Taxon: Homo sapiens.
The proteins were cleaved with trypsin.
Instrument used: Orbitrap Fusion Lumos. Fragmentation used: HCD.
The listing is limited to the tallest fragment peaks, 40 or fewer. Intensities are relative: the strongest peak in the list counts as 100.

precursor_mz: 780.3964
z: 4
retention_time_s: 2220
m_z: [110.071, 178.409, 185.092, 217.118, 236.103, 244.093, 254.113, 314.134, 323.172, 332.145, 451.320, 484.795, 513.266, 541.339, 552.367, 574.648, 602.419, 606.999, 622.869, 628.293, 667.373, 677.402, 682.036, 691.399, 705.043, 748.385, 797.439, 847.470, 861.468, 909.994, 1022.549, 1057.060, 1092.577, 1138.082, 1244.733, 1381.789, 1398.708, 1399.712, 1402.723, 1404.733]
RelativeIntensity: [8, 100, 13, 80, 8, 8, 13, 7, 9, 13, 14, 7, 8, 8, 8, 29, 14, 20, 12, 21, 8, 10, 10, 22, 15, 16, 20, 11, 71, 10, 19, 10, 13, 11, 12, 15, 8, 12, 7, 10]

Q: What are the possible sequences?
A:
#1 (tmtpro)-ALLHQTLYHPDQPPQC(cam)APSSLQDPT 0.99

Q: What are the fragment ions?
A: 110.071 -> H immonium | 185.092 -> int(PS) | 217.118 -> y2 | 244.093 -> int(DQ) | 314.134 -> y3-H2O | 323.172 -> int(QPP) | 332.145 -> y3 | 484.795 -> b6++ | 513.266 -> int(PSSLQ) | 541.339 -> b7++ | 574.648 -> b12+++ | 602.419 -> b3 | 606.999 -> b13+++ | 622.869 -> b8++ | 628.293 -> int(PSSLQD) | 682.036 -> b15+++ | 691.399 -> b9++ | 797.439 -> b11++ | 861.468 -> b12++ | 909.994 -> b13++ | 1022.549 -> b15++ | 1138.082 -> b17++ | 1244.733 -> b8 | 1381.789 -> b9

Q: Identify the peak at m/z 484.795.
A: It is b6++ at m/z 484.795: the first 6 residues (ALLHQT), charge 2+.

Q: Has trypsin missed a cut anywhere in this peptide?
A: None present.

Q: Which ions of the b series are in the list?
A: b3, b6, b7, b8, b9, b11, b12, b13, b15 and b17.

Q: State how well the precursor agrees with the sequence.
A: The error is +1.6 ppm relative to the theoretical m/z of 780.3951.